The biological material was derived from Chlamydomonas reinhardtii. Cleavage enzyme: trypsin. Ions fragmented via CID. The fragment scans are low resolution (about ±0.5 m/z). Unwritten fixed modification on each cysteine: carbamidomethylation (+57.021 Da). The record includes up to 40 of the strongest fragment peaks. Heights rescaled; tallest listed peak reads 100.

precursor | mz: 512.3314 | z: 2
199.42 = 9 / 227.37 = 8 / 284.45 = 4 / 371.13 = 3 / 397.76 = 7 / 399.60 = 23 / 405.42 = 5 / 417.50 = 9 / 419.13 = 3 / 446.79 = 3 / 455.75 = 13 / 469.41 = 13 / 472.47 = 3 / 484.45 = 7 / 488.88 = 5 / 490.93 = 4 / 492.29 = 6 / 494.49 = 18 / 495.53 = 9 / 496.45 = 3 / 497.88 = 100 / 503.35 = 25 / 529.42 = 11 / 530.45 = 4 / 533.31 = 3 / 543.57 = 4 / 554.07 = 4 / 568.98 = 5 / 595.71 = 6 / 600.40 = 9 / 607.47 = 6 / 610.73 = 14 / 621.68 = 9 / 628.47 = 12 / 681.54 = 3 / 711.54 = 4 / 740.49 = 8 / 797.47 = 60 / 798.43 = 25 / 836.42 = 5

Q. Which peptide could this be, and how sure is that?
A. LLGPLLGGVGK
Match probability: 0.99

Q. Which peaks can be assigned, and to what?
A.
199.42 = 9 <a2> / 227.37 = 8 <b2> / 284.45 = 4 <b3> / 371.13 = 3 <?> / 397.76 = 7 <?> / 399.60 = 23 <y9 2+> / 405.42 = 5 <?> / 417.50 = 9 <y5> / 419.13 = 3 <?> / 446.79 = 3 <?> / 455.75 = 13 <y10 2+> / 469.41 = 13 <?> / 472.47 = 3 <?> / 484.45 = 7 <?> / 488.88 = 5 <?> / 490.93 = 4 <?> / 492.29 = 6 <?> / 494.49 = 18 <b5> / 495.53 = 9 <?> / 496.45 = 3 <?> / 497.88 = 100 <?> / 503.35 = 25 <p-H2O 2+> / 529.42 = 11 <?> / 530.45 = 4 <?> / 533.31 = 3 <?> / 543.57 = 4 <?> / 554.07 = 4 <?> / 568.98 = 5 <?> / 595.71 = 6 <?> / 600.40 = 9 <?> / 607.47 = 6 <b6> / 610.73 = 14 <?> / 621.68 = 9 <?> / 628.47 = 12 <?> / 681.54 = 3 <?> / 711.54 = 4 <?> / 740.49 = 8 <y8> / 797.47 = 60 <y9> / 798.43 = 25 <y9 M+1> / 836.42 = 5 <?>

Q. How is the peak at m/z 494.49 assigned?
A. It is b5 at m/z 494.49: the first 5 residues (LLGPL), charge 1+.

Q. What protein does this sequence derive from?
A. Uncharacterized protein (CHLRE_12g505650v5, A0A2K3D2Y6), residues 209 to 219.

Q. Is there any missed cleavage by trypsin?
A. Count: 0.

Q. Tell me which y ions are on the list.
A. y5, y8, y9 and y10.